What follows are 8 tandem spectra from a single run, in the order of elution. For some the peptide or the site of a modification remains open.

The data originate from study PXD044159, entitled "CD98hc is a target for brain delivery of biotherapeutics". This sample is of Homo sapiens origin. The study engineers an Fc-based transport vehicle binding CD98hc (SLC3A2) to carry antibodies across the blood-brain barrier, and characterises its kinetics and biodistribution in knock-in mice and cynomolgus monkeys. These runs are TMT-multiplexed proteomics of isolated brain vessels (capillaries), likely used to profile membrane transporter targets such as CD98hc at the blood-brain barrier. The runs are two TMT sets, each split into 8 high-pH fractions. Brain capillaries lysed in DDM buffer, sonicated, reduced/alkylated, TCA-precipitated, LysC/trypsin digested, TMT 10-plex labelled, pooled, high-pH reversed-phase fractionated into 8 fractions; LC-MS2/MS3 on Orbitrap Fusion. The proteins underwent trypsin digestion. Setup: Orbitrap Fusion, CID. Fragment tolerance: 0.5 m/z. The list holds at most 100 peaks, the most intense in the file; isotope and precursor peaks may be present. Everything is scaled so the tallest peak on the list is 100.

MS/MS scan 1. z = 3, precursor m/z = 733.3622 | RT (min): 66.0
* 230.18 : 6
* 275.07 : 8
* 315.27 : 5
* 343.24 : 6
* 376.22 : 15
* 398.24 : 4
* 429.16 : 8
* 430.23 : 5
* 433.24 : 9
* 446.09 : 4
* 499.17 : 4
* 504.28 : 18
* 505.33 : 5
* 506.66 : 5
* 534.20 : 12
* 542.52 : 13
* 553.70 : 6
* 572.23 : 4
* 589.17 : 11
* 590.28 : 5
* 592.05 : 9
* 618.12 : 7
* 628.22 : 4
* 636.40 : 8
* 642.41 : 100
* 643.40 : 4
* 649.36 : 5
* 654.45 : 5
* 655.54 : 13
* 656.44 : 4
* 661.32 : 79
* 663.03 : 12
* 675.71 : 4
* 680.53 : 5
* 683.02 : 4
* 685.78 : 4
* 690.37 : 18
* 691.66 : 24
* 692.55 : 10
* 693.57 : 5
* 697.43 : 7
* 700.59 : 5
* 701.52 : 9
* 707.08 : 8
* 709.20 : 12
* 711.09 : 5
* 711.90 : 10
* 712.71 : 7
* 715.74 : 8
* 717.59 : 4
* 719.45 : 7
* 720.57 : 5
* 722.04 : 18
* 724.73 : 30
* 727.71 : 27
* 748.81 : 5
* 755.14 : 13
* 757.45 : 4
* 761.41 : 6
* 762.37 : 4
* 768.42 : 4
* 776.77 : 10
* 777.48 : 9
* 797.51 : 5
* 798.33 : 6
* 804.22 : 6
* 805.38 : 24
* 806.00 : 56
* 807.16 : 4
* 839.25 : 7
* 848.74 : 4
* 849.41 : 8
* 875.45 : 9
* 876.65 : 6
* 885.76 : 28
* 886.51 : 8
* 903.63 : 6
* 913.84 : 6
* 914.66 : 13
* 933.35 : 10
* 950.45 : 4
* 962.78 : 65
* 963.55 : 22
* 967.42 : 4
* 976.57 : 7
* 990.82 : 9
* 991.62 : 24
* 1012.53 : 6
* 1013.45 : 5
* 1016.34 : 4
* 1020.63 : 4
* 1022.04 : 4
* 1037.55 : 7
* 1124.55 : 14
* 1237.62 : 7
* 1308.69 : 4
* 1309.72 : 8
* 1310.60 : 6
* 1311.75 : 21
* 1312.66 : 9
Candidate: C(cam)GGPGC(cam)GGLVTVAHNAWQK(tmt) (99%)
Peak annotations:
b3	275.07
y1	376.22
b5	429.16
y2	504.28
y2 13C	505.33
y7^2+	542.52
b6	589.17
b6 13C	590.28
y8^2+	592.05
b7-H2O	628.22
y9^2+	642.41
y17^3+	661.32
y3	690.37
y10^2+	691.66
b15^2+	719.45
precursor-H2O^3+	727.71
b16^2+	755.14
y4	761.41
y4 13C	762.37
y12^2+	776.77
y13^2+	805.38
y5	875.45
y14^2+	885.76
y16^2+	962.78
y17^2+	990.82
y6	1012.53
y6 13C	1013.45
b11	1016.34

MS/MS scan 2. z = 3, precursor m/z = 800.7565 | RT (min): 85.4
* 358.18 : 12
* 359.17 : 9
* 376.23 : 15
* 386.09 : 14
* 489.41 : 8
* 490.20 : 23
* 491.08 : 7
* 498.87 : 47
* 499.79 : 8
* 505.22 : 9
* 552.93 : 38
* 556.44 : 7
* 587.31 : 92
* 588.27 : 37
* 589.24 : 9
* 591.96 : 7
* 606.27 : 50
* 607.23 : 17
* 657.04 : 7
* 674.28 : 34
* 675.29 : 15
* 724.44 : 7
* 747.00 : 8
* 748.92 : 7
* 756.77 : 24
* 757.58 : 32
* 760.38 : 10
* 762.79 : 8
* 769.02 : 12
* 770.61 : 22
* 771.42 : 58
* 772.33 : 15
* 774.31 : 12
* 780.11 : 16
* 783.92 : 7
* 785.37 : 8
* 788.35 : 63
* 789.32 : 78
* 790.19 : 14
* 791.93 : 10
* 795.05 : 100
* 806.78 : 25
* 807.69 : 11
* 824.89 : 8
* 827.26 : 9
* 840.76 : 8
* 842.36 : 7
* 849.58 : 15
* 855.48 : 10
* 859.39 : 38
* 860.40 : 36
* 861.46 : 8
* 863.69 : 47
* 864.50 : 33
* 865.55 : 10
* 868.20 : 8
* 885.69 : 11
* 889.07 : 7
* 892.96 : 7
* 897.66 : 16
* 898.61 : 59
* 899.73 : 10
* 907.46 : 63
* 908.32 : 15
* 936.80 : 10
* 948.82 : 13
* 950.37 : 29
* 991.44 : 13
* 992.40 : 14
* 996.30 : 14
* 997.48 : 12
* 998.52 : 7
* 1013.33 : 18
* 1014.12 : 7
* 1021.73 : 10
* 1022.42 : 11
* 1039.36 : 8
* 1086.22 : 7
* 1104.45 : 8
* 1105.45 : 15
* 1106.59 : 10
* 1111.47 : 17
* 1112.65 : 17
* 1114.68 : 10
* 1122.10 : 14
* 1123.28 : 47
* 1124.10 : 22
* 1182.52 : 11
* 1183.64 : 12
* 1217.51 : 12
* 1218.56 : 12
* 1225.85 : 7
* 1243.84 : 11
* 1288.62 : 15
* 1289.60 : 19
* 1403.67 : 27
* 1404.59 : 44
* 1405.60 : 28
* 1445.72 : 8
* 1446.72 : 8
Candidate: (tmt)-QFTPC(cam)Q(deam)LLADHANSPNK(tmt) (35%); (tmt)-QFTPC(cam)QLLADHANSPNK(tmt) as its M+1 isotope (30%); (tmt)-Q(deam)FTPC(cam)QLLADHANSPNK(tmt) (10%)
Peak annotations (first sequence):
b1	358.18
y1	376.23
y2	490.20
y2 13C	491.08
y7^2+	498.87
b2	505.22
y8^2+	556.44
y3	587.31
y3 13C	588.27
y9^2+	591.96
b3	606.27
b3 13C	607.23
y4	674.28
y4 13C	675.29
b11^2+	771.42
y5	788.35
precursor-H2O^3+	795.05
b12^2+	806.78
y6-NH3	842.36
y13^2+	849.58
y6	859.39
b13^2+	863.69
y14-H2O^2+	889.07
b14^2+	907.46
b6	992.40
y16^2+	1022.42
b7	1105.45
b7 13C	1106.59
y8	1111.47
y9	1182.52
b8	1218.56
b9	1289.60
b10	1404.59
b10 13C	1405.60

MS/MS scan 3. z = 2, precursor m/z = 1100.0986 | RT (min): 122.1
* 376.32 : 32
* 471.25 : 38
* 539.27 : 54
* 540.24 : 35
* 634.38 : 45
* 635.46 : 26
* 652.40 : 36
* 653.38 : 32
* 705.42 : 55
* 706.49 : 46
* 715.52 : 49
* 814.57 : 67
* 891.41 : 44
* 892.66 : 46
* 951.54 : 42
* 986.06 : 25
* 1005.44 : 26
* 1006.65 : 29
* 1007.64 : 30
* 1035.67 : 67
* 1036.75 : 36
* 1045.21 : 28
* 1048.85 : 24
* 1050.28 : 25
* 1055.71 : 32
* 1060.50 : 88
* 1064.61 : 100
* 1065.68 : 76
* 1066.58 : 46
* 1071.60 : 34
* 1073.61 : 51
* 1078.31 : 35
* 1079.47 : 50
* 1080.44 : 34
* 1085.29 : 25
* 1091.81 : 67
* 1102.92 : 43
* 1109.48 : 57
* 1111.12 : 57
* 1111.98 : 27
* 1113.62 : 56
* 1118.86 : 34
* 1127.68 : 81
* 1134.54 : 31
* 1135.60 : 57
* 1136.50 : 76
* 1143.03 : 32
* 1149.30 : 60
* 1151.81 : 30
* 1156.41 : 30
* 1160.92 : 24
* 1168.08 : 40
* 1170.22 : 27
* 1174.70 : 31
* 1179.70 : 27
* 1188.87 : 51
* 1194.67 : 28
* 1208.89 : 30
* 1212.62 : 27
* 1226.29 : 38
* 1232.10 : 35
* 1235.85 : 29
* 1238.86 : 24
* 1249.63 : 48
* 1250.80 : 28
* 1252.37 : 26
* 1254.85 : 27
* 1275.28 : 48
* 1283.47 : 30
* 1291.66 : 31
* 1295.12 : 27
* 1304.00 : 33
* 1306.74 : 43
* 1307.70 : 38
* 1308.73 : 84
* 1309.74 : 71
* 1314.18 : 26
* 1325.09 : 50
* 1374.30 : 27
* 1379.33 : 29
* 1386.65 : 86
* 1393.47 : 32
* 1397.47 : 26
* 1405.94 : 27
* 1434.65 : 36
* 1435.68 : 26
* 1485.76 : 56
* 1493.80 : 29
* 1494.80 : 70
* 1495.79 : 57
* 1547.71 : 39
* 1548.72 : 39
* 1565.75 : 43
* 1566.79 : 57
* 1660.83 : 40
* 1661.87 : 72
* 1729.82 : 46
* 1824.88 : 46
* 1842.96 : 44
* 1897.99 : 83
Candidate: (tmt)-QLYAWNEGN(deam)QIIYK(tmt) (50%); (tmt)-QLYAWNEGNQ(deam)IIYK(tmt) (35%)
The site of the modification is ambiguous.
Peak annotations (first sequence):
y1	376.32
b2	471.25
y2	539.27
b3	634.38
y3	652.40
b4	705.42
b5	891.41
b6	1005.44
y7	1065.68
y7 13C	1066.58
b7	1134.54
y8	1194.67
b9	1306.74
b9 13C	1307.70
y9	1308.73
y9 13C	1309.74
b10	1434.65
b10 13C	1435.68
y10	1494.80
y10 13C	1495.79
b11	1547.71
b11 13C	1548.72
y11	1565.75
b12	1660.83

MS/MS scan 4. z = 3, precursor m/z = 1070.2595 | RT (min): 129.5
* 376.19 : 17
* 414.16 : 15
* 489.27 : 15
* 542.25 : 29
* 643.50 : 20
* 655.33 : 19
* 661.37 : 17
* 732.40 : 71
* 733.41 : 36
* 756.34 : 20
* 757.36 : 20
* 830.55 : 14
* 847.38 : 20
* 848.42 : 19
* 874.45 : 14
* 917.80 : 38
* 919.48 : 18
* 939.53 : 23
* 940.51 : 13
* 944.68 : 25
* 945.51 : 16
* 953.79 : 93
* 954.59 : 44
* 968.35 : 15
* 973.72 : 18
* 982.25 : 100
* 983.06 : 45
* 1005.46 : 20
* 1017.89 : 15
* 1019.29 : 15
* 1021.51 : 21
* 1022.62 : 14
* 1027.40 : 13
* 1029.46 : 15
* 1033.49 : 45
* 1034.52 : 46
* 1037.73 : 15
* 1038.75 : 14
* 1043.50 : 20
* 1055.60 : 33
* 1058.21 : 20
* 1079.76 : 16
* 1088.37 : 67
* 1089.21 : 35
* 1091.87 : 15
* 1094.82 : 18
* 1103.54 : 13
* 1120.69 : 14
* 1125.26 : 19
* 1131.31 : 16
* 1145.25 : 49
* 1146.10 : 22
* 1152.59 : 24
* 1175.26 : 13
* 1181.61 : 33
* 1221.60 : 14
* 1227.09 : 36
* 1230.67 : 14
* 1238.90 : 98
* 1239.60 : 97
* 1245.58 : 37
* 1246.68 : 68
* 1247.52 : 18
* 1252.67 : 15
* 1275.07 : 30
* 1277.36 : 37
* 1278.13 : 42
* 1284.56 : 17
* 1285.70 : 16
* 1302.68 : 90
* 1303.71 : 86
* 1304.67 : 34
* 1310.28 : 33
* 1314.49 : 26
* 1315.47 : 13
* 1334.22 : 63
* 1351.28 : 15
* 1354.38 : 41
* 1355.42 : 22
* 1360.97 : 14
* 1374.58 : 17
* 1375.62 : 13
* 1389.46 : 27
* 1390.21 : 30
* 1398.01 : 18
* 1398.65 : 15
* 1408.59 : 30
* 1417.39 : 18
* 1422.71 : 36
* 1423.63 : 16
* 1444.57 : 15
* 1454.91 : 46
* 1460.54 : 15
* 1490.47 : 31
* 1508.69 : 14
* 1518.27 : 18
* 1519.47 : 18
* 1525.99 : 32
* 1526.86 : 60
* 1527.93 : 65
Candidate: (tmt)-AIQLTYN(deam)PDESSK(tmt)PNMIDAATLK(tmt) (65%); (tmt)-AIQLTYNPDESSK(tmt)PN(deam)MIDAATLK(tmt) (15%)
The site of the modification is ambiguous.
Peak annotations (first sequence):
y1	376.19
b2	414.16
y2	489.27
b3	542.25
b4	655.33
y4	661.37
y5	732.40
y5 13C	733.41
b5	756.34
y6	847.38
y12^2+	874.45
y13^2+	917.80
b6	919.48
b13^2+	953.79
y14^2+	982.25
b7	1034.52
y16^2+	1088.37
b16^2+	1125.26
b17^2+	1181.61
y18^2+	1227.09
b18^2+	1238.90
b9	1246.68
b9 13C	1247.52
b19^2+	1275.07
y19^2+	1278.13
y10	1302.68
y10 13C	1303.71
b20^2+	1310.28
y20^2+	1334.22
b21^2+	1360.97
y21^2+	1398.65
b22^2+	1417.39
y22^2+	1454.91

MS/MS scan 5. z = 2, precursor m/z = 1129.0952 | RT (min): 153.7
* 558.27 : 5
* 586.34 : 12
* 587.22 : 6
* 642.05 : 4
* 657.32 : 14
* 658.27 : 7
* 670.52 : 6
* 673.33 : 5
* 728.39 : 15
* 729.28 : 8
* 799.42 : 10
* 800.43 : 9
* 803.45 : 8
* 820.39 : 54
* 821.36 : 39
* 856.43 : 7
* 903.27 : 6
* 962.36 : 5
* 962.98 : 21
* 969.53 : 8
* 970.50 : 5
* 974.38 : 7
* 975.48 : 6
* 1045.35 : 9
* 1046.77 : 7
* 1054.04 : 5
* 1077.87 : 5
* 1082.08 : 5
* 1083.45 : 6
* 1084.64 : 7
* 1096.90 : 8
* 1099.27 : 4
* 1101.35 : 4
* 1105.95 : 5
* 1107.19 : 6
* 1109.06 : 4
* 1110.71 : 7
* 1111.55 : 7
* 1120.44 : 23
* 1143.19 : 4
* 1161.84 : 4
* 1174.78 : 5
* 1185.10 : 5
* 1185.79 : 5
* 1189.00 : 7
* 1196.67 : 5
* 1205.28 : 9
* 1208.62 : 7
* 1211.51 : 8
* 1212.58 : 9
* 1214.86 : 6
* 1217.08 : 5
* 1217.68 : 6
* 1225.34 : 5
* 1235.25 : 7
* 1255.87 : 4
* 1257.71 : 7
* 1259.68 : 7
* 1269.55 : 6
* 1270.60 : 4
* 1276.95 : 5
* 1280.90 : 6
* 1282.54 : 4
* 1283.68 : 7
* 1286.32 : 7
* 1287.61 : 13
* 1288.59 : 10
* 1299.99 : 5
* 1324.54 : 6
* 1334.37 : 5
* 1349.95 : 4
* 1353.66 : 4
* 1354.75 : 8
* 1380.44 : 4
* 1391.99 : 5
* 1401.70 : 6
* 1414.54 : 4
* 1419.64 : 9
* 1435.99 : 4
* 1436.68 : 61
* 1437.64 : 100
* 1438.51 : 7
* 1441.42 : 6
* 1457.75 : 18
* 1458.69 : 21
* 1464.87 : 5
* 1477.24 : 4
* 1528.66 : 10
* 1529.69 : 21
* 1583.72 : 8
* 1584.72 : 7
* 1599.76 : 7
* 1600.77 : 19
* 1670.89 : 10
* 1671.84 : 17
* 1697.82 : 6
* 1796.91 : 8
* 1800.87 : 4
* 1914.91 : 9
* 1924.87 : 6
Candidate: (tmt)-LNEAAAGLNQ(deam)AATELVQASR (70%); (tmt)-LNEAAAGLN(deam)QAATELVQASR (10%)
The site of the modification is ambiguous.
Peak annotations (first sequence):
a3	558.27
b3	586.34
b3 13C	587.22
b4	657.32
b4 13C	658.27
y6	673.33
b5	728.39
b5 13C	729.28
b6	799.42
b7	856.43
b8	969.53
b8 13C	970.50
y9	974.38
b9	1083.45
b10	1212.58
b11	1283.68
y12	1288.59
b12	1354.75
y13	1401.70
b13-H2O	1437.64
b13-H2O 13C	1438.51
y14	1458.69
y15	1529.69
y16-NH3	1583.72
b14	1584.72
y16	1600.77
y17	1671.84
b15	1697.82
b16	1796.91
y18	1800.87
y19	1914.91
b17	1924.87

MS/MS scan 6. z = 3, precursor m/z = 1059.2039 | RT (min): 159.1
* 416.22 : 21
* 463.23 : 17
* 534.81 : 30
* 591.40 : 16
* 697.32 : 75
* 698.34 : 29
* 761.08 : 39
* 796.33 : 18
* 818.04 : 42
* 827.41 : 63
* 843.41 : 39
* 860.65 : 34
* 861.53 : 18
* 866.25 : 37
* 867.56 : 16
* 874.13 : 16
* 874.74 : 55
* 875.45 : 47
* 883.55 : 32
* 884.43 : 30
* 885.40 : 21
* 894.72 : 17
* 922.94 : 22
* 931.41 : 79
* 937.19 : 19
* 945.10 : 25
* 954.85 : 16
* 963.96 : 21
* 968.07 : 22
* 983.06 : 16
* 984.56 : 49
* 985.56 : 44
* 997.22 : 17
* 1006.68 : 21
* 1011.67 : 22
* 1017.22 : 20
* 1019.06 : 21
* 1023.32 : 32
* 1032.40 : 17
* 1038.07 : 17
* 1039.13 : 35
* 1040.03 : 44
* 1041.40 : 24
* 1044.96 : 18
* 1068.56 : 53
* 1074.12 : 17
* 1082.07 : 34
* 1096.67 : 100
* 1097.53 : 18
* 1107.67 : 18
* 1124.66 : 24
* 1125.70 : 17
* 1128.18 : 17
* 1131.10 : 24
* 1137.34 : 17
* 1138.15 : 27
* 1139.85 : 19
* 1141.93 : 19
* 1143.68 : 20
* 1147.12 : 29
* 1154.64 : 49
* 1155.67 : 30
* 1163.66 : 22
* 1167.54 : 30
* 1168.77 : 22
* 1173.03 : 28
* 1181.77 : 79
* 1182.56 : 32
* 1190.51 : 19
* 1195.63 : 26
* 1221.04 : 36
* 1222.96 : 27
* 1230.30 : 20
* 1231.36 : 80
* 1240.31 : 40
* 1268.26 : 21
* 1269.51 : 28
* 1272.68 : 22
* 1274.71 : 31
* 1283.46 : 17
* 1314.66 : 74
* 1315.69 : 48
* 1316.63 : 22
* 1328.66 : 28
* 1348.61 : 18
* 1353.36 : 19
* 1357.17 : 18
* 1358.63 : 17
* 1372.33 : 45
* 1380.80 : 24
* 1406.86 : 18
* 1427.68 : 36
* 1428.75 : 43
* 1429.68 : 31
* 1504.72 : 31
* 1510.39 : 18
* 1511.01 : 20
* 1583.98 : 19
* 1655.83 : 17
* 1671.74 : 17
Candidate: (tmt)-ADQELMTYSHDN(deam)IIC(cam)GITSVSFSK(tmt) (45%); (tmt)-ADQ(deam)ELMTYSHDNIIC(cam)GITSVSFSK(tmt) (15%)
The site of the modification is ambiguous.
Peak annotations (first sequence):
b2	416.22
y2	463.23
y4	697.32
y4 13C	698.34
b11^2+	761.08
y5	796.33
b13^2+	874.74
y6	883.55
b14^2+	931.41
y7	984.56
b15^2+	1011.67
b16^2+	1040.03
b17^2+	1096.67
b18-H2O^2+	1138.15
b18^2+	1147.12
y9	1154.64
y9 13C	1155.67
b19^2+	1190.51
y19^2+	1195.63
b20^2+	1240.31
b21-H2O^2+	1274.71
b21^2+	1283.46
y10	1314.66
y10 13C	1315.69
b22^2+	1357.17
y22^2+	1380.80
y11	1427.68
y13	1655.83

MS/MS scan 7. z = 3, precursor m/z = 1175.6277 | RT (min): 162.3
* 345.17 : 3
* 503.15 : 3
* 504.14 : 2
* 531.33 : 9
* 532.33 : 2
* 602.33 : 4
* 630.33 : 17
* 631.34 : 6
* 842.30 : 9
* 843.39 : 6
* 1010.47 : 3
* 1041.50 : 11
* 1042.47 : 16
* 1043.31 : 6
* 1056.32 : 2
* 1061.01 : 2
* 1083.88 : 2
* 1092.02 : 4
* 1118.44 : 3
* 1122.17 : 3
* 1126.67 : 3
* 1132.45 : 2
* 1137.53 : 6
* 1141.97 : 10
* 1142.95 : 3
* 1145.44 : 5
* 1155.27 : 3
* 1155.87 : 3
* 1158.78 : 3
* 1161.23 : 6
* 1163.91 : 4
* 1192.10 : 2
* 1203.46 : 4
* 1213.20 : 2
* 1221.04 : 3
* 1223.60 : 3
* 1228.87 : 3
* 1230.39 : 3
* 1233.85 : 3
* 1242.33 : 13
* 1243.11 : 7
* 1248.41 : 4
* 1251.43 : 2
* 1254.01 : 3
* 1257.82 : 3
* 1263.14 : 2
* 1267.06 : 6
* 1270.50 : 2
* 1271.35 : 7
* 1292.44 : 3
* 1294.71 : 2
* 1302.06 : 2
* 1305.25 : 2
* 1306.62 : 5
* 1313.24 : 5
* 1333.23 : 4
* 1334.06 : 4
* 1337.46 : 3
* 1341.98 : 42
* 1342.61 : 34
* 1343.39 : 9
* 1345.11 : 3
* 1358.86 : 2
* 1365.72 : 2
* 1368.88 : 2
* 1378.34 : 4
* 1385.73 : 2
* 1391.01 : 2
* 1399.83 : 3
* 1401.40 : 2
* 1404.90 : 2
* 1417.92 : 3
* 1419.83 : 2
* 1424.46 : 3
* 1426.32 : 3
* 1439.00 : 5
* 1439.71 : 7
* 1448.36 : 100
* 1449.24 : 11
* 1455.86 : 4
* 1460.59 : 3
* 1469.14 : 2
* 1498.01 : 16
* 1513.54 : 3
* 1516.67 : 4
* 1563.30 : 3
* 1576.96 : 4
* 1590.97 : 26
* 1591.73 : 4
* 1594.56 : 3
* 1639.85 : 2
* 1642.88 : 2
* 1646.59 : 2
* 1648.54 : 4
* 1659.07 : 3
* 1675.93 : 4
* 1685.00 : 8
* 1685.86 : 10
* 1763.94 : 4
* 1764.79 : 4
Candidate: (tmt)-DWVPDAAGTSLYVRPVLIGNEPSLGVSQ(deam)PTR (70%); (tmt)-DWVPDAAGTSLYVRPVLIGN(deam)EPSLGVSQPTR (10%)
The site of the modification is ambiguous.
Peak annotations (first sequence):
b1	345.17
b2	531.33
b2 13C	532.33
a3	602.33
b3	630.33
b3 13C	631.34
b5	842.30
b5 13C	843.39
y19^2+	1010.47
b8	1041.50
y10	1042.47
y10 13C	1043.31
y22^2+	1192.10
b21^2+	1242.33
y25^2+	1306.62
y26^2+	1341.98
y13 or b11	1342.61
y27^2+	1399.83
y28^2+	1448.36
y29^2+	1498.01
y30^2+	1590.97
b30^2+	1675.93

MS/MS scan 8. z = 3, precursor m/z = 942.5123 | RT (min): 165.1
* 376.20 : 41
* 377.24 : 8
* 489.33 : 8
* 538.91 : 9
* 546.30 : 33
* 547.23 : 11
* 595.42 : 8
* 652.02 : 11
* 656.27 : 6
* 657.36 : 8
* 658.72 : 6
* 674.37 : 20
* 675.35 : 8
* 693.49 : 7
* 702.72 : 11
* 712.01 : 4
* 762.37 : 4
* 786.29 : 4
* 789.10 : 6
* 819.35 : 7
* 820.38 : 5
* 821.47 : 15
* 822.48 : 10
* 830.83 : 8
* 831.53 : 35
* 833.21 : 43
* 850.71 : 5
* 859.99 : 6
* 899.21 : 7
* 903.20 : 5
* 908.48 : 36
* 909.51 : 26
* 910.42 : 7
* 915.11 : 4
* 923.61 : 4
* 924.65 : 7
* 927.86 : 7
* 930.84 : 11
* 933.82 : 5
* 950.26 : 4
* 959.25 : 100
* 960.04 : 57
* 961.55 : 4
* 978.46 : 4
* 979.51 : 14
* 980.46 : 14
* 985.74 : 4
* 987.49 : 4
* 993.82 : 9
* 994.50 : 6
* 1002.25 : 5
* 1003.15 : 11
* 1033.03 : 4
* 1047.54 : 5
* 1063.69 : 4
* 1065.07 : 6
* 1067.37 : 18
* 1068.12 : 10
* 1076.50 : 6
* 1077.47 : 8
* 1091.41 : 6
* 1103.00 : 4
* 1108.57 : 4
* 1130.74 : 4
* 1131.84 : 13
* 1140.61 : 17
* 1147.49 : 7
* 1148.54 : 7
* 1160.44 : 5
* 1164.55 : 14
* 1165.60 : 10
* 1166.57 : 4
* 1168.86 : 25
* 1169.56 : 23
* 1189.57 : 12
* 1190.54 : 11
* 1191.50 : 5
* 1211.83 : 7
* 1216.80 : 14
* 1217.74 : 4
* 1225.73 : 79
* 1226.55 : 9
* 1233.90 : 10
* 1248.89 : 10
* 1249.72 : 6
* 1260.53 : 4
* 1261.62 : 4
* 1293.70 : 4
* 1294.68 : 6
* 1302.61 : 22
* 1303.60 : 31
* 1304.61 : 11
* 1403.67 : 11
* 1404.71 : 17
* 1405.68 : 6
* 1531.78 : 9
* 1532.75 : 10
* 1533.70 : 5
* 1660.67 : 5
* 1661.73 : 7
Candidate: (tmt)-AQNLYQELLTQ(deam)EGQASFQGLK(tmt) (35%); (tmt)-AQNLYQELLTQEGQ(deam)ASFQGLK(tmt) (20%); (tmt)-AQNLYQ(deam)ELLTQEGQASFQGLK(tmt) (20%); (tmt)-AQN(deam)LYQELLTQEGQASFQGLK(tmt) (10%)
The site of the modification is ambiguous.
Peak annotations (first sequence):
y1	376.20
y1 13C	377.24
y2	489.33
b7^2+	538.91
y3	546.30
y3 13C	547.23
b8^2+	595.42
b9^2+	652.02
y4-NH3	657.36
y4	674.37
y4 13C	675.35
b10^2+ or y11-H2O^2+	702.72
y11^2+	712.01
y12^2+	762.37
b5	819.35
b5 13C	820.38
y5	821.47
b12^2+	831.53
b13^2+	859.99
y6	908.48
y6 13C	909.51
b15^2+	959.25
y7-H2O	961.55
y7	979.51
b16^2+	1003.15
b18^2+	1140.61
y9	1164.55
y9 13C	1165.60
b19^2+	1168.86
b8	1189.57
b8 13C	1190.54
b20-H2O^2+	1216.80
b20^2+	1225.73
y10	1293.70
b9	1302.61
b10	1403.67
y11-H2O	1404.71
b11	1532.75
b11 13C	1533.70
b12	1661.73